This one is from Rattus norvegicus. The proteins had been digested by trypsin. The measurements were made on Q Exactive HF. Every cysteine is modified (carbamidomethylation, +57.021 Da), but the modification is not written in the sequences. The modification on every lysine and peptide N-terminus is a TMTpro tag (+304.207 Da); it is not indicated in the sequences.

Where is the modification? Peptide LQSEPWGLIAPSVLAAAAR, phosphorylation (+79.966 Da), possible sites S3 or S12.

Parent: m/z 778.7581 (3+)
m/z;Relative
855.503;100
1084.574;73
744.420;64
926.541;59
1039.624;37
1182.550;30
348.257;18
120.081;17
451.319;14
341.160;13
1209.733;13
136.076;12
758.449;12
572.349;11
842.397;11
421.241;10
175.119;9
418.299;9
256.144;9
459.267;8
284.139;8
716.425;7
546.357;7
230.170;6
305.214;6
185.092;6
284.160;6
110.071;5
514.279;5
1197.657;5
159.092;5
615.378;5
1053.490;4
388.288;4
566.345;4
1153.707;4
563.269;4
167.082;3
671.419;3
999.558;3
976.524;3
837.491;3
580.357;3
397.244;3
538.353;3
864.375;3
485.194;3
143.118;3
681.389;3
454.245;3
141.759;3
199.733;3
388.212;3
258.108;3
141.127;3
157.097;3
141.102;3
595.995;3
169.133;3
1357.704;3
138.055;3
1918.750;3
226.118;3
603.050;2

The modification is on S3: LQS(ph)EPWGLIAPSVLAAAAR. The modification must be on S3, not on S12, to fit y9 at 855.503, y10 at 926.541 and y11 at 1039.624.

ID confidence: high
What each peak is: y1 at 175.119, y5 at 459.267, y6 at 572.349, y7 at 671.419, y8 at 758.449, y9 at 855.503, y10 at 926.541, y11 at 1039.624, y13 at 1209.733, b1 at 418.299, b2 at 546.357, b4 at 842.397, b7 at 1182.550, y9-H2O at 837.491, b3-H3PO4 at 615.378, b4-H3PO4 at 744.420, b7-H3PO4 at 1084.574, b8-H3PO4 at 1197.657, internal PS-CO at 157.097, internal PS-H2O at 167.082, internal PS at 185.092, internal PW-CO at 256.144, internal PW at 284.139, internal PSV at 284.160, internal PWG at 341.160, internal PSVL at 397.244, internal PWGL at 454.245, W immonium at 159.092, tag ion at 305.214